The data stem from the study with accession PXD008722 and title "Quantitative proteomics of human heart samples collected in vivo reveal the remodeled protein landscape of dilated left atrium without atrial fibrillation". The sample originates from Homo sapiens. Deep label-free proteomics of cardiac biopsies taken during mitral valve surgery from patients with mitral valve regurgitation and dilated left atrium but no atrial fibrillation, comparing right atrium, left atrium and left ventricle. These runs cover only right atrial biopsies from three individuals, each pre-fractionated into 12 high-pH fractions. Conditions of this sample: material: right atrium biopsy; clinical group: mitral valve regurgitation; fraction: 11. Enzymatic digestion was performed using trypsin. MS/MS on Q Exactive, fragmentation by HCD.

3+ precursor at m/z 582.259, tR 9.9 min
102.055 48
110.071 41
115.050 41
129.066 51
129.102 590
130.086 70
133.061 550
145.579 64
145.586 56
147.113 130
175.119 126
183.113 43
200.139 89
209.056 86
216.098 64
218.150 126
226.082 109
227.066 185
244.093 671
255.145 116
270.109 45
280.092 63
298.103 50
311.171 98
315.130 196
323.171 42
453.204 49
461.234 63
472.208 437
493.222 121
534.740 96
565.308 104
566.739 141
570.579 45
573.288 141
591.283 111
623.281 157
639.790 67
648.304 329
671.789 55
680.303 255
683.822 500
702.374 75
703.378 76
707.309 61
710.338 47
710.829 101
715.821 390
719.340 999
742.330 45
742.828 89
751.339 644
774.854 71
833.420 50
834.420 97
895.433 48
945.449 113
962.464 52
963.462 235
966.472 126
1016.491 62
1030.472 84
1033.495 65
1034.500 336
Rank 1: DQAANLM[Oxidation]ANRGDHC[Carbamidomethyl]R
ID confidence: 0.99
Formula: C66H109N27O25S2
Calculated monoisotopic mass: 1743.7529 Da
Matched intensity: 57%
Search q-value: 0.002
Taxon: Homo sapiens
Neutral mass: 1743.755 Da
Residues the ladder does not order: D1-Q2, A8-D12, H13-C14
Peak labels: y1 = 175.119, y3 = 472.208, y8^2 = 493.222, y9^2 = 566.739, y10^2 = 623.281, y11^2 = 680.303, y12^2 = 715.821, y13^2 = 751.339, b2 = 244.093, b3 = 315.130, y9-64^2 = 534.740, y10-64^2 = 591.283, y11-64^2 = 648.304, y11-17^2 = 671.789, y12-64^2 = 683.822, y12-17^2 = 707.309, y13-64^2 = 719.340, y13-17^2 = 742.828, b2-18 = 226.082, b2-17 = 227.066, b3-17 = 298.103, a2 = 216.098, Imm-H = 110.071